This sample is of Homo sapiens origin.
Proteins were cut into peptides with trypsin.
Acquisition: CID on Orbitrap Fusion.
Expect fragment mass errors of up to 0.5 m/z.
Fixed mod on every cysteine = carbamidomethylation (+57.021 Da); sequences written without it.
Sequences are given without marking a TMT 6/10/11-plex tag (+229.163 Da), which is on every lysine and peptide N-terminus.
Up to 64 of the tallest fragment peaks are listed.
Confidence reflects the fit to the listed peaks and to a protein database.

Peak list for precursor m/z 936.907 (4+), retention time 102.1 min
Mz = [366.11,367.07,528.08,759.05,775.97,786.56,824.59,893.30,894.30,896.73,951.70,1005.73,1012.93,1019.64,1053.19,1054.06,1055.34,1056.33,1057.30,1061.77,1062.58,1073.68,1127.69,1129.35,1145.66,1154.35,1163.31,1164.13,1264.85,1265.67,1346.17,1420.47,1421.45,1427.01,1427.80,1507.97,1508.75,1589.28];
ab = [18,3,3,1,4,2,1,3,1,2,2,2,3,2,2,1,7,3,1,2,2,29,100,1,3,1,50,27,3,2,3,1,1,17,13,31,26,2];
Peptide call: none found